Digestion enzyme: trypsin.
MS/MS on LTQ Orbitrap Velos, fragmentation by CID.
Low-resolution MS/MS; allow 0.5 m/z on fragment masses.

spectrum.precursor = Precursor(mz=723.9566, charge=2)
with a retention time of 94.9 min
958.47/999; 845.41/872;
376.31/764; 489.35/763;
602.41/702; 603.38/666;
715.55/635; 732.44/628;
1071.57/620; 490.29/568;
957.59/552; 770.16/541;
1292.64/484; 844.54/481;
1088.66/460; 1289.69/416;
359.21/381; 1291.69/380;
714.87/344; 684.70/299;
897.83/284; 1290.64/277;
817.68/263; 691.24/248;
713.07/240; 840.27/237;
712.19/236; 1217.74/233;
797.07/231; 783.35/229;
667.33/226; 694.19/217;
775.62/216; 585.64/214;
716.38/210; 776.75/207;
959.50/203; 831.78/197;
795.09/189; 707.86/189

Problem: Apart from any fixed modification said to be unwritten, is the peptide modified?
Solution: Yes, this peptide carries a TMT 6/10/11-plex tag on the N-terminus and a TMT 6/10/11-plex tag on K8.

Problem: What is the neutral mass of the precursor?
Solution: 1445.899 Da [(m/z − 1.00728) × 2].

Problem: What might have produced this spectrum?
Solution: [TMT6plex]-EMLELLIK[TMT6plex] - almost certain

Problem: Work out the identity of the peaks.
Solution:
ion	m/z
b6	958.47
b5	845.41
y1	376.31
y2	489.35
y3	602.41
y4	715.55
b4	732.44
b7	1071.57
y6	957.59
y5	844.54
y7	1088.66
b1	359.21
precursor-H2O++	714.87
y4 M+1	716.38
b6 M+1	959.50

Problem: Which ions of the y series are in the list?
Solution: y1, y2, y3, y4, y5, y6 and y7.

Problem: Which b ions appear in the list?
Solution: b1, b4, b5, b6 and b7.